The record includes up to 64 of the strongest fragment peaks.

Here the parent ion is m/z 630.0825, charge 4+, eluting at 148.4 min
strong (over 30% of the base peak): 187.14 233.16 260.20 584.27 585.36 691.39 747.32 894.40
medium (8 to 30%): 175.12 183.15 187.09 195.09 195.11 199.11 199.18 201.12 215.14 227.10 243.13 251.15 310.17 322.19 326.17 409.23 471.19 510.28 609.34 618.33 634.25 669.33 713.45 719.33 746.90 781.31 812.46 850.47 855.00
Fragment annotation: 260.20 (y2), 585.36 (y5), 713.45 (y6), 691.39 (y12 2+), 812.46 (y14 2+), 251.15 (b2), 322.19 (b3), 471.19 (b4), 584.27 (b5), 747.32 (b6), 894.40 (b7), 746.90 (y13-H2O 2+), 195.09 (int(GH)), 199.11 (int(PT)), 215.14 (int(IE-CO)), 227.10 (int(EP)), 243.13 (int(IE)), 326.17 (int(PLD))
Likeliest peptide: IHAC(mmts)LYFIEPTGHYLKPLDLK [firm]
Modified residues: methylthio (MMTS) blocking on C4 | Monoisotopic mass: 2516.2960 Da | Bond coverage: 10 of 20 | Protein: Cell division control protein 3 (CDC3, P32457) | Location: 250-270 | Residues the ladder does not order: I1-H2, I8-E9, P10-L15, P17-D19, L20-K21

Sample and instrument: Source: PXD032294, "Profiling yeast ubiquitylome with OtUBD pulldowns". Species sampled: Saccharomyces cerevisiae. Yeast grown in YPD to mid-log phase and lysed by cryogrinding with NEM. Lysate was native or urea-denatured, then pulled down with OtUBD or control resin and eluted with glycine pH 2.5. Proteins were MMTS-alkylated, trypsin-digested and analysed by LC-MS/MS on a Q Exactive. Proteolytic enzyme: trypsin. For these measurements the instrument was Q Exactive.